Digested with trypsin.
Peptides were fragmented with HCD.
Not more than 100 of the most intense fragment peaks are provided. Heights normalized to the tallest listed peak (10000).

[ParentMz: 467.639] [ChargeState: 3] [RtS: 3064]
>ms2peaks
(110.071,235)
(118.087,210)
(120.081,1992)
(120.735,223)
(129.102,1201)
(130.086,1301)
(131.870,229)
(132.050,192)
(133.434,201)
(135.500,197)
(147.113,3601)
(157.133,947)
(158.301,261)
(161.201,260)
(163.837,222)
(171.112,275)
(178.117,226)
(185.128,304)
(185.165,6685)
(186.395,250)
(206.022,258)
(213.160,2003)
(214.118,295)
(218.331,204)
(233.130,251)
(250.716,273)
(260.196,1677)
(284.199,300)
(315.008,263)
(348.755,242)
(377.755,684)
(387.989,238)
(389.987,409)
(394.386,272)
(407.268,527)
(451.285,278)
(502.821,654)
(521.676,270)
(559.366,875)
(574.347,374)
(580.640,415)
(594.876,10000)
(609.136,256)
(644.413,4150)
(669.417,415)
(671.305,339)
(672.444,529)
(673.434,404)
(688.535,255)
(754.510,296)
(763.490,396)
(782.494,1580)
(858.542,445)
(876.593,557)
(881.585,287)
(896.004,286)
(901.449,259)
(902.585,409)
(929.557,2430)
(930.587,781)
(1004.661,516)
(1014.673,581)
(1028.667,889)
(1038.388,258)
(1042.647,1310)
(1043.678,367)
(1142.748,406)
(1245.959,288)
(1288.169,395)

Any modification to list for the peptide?
No, none.

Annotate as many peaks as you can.
120.081 F immonium; 129.102 y1-H2O; 130.086 y1-NH3; 147.113 y1; 157.133 internal-AL-CO; 171.112 internal-VA; 185.128 internal-AL; 185.165 a2; 213.160 b2; 260.196 y2; 284.199 b3; 407.268 y3; 502.821 y8^2; 559.366 y9^2; 594.876 y10^2; 644.413 y11^2; 763.490 y6; 858.542 y7-H2O

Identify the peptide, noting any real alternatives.
LVALQLRSIFIK, probability 0.99

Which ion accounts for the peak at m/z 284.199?
The signal at m/z 284.199 corresponds to b3, namely the first 3 residues (LVA), charge 1+.

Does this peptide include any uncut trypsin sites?
The peptide has 1, after R7.